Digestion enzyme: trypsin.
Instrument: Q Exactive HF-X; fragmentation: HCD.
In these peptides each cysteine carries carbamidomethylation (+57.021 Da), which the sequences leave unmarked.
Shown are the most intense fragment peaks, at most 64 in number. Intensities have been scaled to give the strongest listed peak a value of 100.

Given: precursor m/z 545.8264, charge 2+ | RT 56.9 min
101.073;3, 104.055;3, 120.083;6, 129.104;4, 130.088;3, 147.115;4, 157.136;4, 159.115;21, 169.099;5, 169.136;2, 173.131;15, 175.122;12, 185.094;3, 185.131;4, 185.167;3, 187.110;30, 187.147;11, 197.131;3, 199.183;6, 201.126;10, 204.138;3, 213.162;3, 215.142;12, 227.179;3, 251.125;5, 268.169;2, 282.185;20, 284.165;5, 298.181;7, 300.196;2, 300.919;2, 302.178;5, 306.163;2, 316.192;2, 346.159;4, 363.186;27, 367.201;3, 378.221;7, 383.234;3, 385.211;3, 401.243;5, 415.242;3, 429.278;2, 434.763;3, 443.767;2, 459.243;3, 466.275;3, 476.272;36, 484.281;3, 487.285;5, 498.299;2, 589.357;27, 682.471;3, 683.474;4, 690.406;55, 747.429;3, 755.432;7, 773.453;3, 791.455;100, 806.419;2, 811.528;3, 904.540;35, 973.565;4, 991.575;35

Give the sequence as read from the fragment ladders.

Taking the precursor at m/z 545.8264 with its charge of 2+, we get a neutral mass of 1089.638 Da.

y series, reading in from the C-terminus, initial value water plus a proton (19.018):
y1 175.122: +156.104 = R
y2 306.163: +131.041 = M
y3 363.186: +57.023 = G
y4 476.272: +113.086 = L/I
y5 589.357: +113.085 = L/I
y6 690.406: +101.049 = T
y7 791.455: +101.049 = T
y8 904.540: +113.085 = L/I
y9 991.575: +87.035 = S
Interval from the last y ion to the full peptide (MH+): 99.07 = V

With a proton (1.007) as the starting point, the b ladder from the N-terminus reads:
b2 187.110: +186.103 = a mass that would fit S + V
b3 300.196: +113.086 = L/I
b4 401.243: +101.047 = T

Matched peptide: VSITTLIGMR. Calculated mass: 1089.622 Da. These steps cannot tell L from I.

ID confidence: confident
Identified fragments:
791.455 → y7
690.406 → y6
476.272 → y4
904.540 → y8
991.575 → y9
187.110 → b2
589.357 → y5
363.186 → y3
159.115 → a2
282.185 → b3-H2O
173.131 → int(SI-CO)
215.142 → int(IT)
175.122 → y1
187.147 → int(IT-CO)
201.126 → int(SI)
298.181 → int(ITT-H2O)
199.183 → int(LI-CO)
487.285 → y9-H2O^2
401.243 → b4
169.099 → b2-H2O
973.565 → y9-H2O
346.159 → y3-NH3
197.131 → int(IT-H2O)
383.234 → b4-H2O
227.179 → int(LI)
104.055 → immonium M
484.281 → b5-H2O
459.243 → y4-NH3
415.242 → int(LIGM)
300.196 → b3
443.767 → y8-H2O^2
316.192 → int(ITT)
306.163 → y2
429.278 → int(ITTL)